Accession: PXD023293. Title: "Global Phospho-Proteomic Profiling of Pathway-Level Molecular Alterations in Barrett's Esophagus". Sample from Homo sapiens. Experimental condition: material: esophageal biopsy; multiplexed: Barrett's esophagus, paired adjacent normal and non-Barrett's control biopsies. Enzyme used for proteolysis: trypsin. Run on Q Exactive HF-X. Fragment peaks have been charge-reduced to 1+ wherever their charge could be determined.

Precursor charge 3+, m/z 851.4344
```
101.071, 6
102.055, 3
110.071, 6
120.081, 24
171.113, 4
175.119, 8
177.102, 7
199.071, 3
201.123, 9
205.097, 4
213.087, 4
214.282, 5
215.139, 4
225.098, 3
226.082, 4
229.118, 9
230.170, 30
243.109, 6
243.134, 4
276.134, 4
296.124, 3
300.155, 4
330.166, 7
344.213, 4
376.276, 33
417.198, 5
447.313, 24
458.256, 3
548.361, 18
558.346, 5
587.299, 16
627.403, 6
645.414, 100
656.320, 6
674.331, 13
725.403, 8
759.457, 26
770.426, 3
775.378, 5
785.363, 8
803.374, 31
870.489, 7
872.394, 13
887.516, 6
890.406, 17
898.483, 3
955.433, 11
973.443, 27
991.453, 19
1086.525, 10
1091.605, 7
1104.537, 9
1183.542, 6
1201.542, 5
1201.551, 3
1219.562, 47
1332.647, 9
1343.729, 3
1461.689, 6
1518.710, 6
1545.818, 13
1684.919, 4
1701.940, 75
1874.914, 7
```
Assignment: (tmt)-NNESESTLDLEGFQNPTAK(tmt) (0.99)
Modifications: a TMT 6/10/11-plex tag on the N-terminus and a TMT 6/10/11-plex tag on K19
Molecular formula: C103[13C]8H176N26[15N]2O40
Theoretical neutral mass: 2551.2808 Da
Share of listed intensity explained: 77%
Assigned peaks: {"y4": 645.414, "b9": 1219.562, "y1": 376.276, "b5": 803.374, "intact tag": 230.170, "b7-18": 973.443, "y5": 759.457, "y2": 447.313, "imm. F": 120.081, "b7": 991.453, "y3": 548.361, "b6": 890.406, "b3": 587.299, "b6-18": 872.394, "b4": 674.331, "b8-18": 1086.525, "int(LD)": 229.118, "b8": 1104.537, "b10": 1332.647, "int(LD-28)": 201.123, "b5-18": 785.363, "y8": 1091.605, "int(TLD)": 330.166, "int(GF-28)": 177.102, "y6-17": 870.489, "imm. Q": 101.071, "y4-18": 627.403, "int(QN)": 243.109, "y6": 887.516, "b12": 1518.710, "b11": 1461.689, "b4-18": 656.320, "a5": 775.378, "int(STLD)": 417.198, "int(LE)": 243.134, "int(FQ)": 276.134, "int(TL)": 215.139, "b1": 344.213, "int(GF)": 205.097, "int(LEG)": 300.155, "b2": 458.256, "imm. E": 102.055, "b9-18": 1201.551}